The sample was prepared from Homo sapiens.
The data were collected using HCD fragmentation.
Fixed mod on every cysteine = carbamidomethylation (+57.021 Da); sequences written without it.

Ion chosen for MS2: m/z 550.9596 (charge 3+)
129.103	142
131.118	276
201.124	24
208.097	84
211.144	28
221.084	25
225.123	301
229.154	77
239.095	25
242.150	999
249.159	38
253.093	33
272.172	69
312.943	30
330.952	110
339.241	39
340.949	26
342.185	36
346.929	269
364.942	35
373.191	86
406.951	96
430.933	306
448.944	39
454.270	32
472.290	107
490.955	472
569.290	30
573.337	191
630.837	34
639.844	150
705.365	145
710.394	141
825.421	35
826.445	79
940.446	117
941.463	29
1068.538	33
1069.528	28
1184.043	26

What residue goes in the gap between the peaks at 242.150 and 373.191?
The gap comes to 131.041. The residue that fits is methionine (M), residue mass 131.040.

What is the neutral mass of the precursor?
By the relation M = (m/z − 1.00728) × 3, M is 1649.857 Da.

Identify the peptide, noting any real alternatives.
1) LQMPLKDDHTSRPL 99%

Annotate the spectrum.
242.150 → b2
225.123 → b2-NH3
573.337 → y5
639.844 → y11++
705.365 → y12++
710.394 → y6
940.446 → y8
472.290 → y4
373.191 → b3
826.445 → b7
229.154 → y2
339.241 → internal PLK
342.185 → internal MPL
825.421 → y7
630.837 → y11-H2O++
253.093 → internal DH
1068.538 → y9
569.290 → internal PLKDD
211.144 → y2-H2O